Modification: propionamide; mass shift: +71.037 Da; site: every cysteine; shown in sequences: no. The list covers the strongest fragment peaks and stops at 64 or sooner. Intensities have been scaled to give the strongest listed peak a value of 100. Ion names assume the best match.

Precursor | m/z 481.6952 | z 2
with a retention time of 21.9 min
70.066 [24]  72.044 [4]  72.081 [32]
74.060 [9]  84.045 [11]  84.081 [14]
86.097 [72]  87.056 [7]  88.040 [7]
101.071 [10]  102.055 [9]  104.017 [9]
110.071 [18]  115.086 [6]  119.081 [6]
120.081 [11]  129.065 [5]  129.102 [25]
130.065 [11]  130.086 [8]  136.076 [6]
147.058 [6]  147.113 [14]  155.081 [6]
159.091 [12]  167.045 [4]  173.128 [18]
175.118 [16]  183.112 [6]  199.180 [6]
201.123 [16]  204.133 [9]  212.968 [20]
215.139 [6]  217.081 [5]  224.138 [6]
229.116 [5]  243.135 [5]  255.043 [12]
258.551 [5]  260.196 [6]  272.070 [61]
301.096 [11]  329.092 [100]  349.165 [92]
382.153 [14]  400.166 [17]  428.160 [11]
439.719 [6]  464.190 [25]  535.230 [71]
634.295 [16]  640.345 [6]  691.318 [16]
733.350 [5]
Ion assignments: {"175.12": "y1 +R", "349.17": "y2 +C", "464.19": "y3 +D", "535.23": "y4 +A", "634.30": "y5 +V", "691.32": "y6 +G", "272.07": "b2 +CN(-nh3)", "329.09": "b3 +G", "428.16": "b4 +V", "255.04": "b2-17", "147.06": "a1", "301.10": "a3", "400.17": "a4", "72.08": "V immonium", "88.04": "D immonium"}
Candidate: CN(-nh3)GVADCR
Match confidence: highly likely
Mods: ammonia loss on N2; Molecular formula: C36H59N13O14S2; Theoretical neutral mass: 961.3746 Da; Error: +1.3 ppm; Share of listed intensity explained: 53%; Organism: Bos taurus; Precursor neutral mass: 961.376 Da

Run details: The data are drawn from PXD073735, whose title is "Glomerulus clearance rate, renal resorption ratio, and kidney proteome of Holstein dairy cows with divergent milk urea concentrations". The sample was sourced from Bos taurus. Conditions of this sample: strain: German Holstein; material: kidney cortex and medulla; medium: total mixed ration, 15% crude protein. Protein digestion was performed with trypsin. Acquired on Q Exactive HF.